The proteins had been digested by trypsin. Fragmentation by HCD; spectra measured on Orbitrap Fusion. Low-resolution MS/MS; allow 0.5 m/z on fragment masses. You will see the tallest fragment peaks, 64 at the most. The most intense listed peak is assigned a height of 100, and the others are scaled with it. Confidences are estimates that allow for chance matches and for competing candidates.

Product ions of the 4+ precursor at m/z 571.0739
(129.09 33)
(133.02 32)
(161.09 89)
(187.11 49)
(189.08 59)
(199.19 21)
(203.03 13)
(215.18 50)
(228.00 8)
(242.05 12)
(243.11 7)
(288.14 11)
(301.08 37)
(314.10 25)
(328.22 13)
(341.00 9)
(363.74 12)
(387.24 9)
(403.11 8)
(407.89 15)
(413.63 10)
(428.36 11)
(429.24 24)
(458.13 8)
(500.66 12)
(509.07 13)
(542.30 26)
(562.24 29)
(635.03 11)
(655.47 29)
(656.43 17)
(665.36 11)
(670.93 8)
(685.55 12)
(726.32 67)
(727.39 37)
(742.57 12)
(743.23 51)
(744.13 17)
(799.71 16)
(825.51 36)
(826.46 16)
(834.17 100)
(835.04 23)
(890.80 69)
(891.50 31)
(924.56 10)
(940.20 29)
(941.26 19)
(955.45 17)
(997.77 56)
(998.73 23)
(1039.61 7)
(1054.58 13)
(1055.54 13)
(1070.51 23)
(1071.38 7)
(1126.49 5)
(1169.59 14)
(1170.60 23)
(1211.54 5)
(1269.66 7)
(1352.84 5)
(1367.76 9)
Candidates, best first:
1. GMVDVIGWRLDDVVALIKGPK - very strong, 99%
Molecular formula: C104H173N27O28S | Precursor error: +0.0 ppm | Bond coverage: 13 of 20
Peak identities: [(301.08, "y3"), (429.24, "y4"), (215.18, "y4(2+)"), (542.30, "y5"), (655.47, "y6"), (328.22, "y6(2+)"), (726.32, "y7"), (363.74, "y7(2+)"), (825.51, "y8"), (924.56, "y9"), (1039.61, "y10"), (834.17, "y15(2+)"), (890.80, "y16(2+)"), (940.20, "y17(2+)"), (997.77, "y18(2+)"), (665.36, "y18(3+)"), (189.08, "b2"), (288.14, "b3"), (403.11, "b4"), (129.09, "y1-H2O"), (161.09, "a2"), (727.39, "y7 iso1"), (826.46, "y8 iso1")]